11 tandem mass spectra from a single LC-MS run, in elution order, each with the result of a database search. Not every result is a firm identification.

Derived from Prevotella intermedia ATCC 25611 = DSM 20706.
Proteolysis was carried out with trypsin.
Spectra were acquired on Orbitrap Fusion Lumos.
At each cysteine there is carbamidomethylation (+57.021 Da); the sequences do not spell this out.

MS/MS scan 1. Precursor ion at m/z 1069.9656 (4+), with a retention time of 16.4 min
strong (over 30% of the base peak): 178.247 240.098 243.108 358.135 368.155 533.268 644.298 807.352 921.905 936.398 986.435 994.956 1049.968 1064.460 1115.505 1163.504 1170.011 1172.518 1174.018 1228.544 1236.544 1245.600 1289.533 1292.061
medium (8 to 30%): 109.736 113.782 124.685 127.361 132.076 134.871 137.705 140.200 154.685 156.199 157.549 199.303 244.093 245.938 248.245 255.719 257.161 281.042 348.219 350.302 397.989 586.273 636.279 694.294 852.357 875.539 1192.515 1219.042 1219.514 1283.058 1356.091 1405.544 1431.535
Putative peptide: not identified

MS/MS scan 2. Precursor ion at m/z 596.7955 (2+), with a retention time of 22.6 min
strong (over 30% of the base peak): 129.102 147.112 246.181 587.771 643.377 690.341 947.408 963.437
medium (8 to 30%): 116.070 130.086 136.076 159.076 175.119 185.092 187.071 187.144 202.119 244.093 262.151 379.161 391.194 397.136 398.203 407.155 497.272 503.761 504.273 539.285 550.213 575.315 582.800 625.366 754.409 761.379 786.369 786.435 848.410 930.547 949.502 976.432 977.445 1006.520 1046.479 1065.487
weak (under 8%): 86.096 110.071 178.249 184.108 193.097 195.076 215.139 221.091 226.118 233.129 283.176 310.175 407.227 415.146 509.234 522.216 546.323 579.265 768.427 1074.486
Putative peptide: DAGYEPGKDIK
Probability: 85%
Formula: C52H81N13O19; Monoisotopic mass: 1191.5772 Da; Intensity explained: 34%; Protein's organism: Prevotella intermedia; Order taken from the database: E5-I10
Fragment matches:
m/z 86.096: immonium L/I
m/z 129.102: y1-18
m/z 130.086: y1-17
m/z 136.076: immonium Y
m/z 147.112: y1
m/z 159.076: a2
m/z 187.071: b2
m/z 244.093: b3
m/z 283.176: int PGK
m/z 379.161: a4
m/z 398.203: int PGKD
m/z 407.155: b4
m/z 503.761: y9^2
m/z 539.285: y10^2
m/z 768.427: y7-18
m/z 786.435: y7
m/z 949.502: y8
m/z 1006.520: y9
m/z 1046.479: b10
Looks chimeric with: QTDSADAIESR, charge 2, m/z 596.78; its peaks: y1 175.119, y2 262.151, y3 391.194, y5 575.315, y6 690.341, y7 761.379, y8 848.410, y9 963.437

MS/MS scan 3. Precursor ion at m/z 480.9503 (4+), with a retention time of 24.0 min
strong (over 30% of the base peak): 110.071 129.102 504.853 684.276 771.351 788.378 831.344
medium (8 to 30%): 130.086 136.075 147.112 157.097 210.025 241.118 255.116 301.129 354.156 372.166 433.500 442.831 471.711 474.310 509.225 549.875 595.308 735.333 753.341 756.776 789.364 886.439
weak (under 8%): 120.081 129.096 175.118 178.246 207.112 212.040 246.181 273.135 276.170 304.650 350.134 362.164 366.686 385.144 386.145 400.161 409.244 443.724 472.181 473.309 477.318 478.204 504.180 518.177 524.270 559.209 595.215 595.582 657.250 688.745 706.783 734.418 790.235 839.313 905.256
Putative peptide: none found

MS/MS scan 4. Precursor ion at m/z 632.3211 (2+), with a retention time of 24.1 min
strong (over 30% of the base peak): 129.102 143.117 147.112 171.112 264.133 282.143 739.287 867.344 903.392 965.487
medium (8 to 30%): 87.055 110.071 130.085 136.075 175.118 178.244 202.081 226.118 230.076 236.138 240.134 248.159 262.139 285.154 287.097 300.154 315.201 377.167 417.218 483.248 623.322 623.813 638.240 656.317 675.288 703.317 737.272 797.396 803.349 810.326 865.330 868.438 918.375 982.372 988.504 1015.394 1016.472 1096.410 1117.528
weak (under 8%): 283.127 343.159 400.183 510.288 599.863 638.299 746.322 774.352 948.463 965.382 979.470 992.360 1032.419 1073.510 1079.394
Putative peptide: no confident match

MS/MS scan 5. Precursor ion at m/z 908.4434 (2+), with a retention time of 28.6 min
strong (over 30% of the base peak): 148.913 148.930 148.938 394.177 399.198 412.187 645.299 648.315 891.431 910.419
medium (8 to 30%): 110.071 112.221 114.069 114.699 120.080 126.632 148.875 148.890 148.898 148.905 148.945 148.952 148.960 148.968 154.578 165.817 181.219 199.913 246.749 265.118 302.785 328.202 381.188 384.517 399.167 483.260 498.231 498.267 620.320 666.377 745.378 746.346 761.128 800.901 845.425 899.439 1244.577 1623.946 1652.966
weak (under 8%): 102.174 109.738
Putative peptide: unknown

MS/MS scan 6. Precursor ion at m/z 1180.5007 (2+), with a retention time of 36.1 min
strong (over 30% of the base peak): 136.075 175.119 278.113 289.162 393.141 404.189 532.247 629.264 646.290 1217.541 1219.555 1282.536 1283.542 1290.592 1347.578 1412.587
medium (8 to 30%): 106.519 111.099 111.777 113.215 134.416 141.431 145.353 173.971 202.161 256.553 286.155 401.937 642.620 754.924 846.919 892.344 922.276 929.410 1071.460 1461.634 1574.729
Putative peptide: no reliable match

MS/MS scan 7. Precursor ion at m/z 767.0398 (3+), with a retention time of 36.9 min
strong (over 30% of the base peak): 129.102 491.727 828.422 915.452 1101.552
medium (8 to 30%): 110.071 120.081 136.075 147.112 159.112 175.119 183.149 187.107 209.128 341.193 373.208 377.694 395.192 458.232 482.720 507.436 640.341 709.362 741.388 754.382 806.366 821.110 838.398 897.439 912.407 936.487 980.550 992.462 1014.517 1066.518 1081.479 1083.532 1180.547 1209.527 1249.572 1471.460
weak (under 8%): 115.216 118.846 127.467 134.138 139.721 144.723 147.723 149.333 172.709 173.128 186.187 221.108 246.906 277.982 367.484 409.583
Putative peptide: unassigned

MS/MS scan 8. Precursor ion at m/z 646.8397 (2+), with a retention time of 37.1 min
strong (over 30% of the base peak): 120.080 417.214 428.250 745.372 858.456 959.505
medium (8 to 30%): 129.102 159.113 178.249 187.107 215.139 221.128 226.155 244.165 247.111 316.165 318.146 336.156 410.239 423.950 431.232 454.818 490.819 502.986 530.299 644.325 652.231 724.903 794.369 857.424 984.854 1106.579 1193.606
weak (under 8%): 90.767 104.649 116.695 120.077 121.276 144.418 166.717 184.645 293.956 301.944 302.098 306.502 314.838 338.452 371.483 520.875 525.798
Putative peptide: VSSGKNAVCSRK
Probability: 65%
Fragment matches:
m/z 129.102: y1-18
m/z 159.113: a2
m/z 187.107: b2
m/z 644.325: b7
m/z 1106.579: y10
m/z 1193.606: y11

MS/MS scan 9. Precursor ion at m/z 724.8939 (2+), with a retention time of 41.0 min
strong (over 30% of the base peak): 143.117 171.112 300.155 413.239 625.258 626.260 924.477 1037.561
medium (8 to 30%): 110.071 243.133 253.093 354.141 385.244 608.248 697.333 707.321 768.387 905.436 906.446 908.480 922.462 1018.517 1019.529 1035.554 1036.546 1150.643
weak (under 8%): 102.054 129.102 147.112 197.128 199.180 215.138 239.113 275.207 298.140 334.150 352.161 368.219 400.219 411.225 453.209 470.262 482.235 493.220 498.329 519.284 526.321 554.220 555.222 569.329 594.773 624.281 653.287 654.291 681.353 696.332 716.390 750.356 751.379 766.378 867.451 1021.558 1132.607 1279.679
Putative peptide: no peptide assigned

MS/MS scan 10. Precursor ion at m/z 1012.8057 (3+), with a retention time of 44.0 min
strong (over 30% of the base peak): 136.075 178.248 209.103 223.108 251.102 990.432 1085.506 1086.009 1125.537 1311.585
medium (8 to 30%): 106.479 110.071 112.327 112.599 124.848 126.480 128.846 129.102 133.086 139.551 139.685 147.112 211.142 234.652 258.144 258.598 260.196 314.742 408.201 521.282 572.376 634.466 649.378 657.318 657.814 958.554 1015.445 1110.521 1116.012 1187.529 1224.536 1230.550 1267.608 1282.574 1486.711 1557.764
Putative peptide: no peptide assigned

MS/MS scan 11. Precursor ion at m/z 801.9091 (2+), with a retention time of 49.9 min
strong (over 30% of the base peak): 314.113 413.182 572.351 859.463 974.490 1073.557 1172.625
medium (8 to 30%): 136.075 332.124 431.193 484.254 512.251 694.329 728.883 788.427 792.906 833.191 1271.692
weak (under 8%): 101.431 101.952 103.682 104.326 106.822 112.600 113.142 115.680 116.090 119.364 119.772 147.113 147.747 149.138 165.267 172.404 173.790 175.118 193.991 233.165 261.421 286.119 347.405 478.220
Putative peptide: unidentified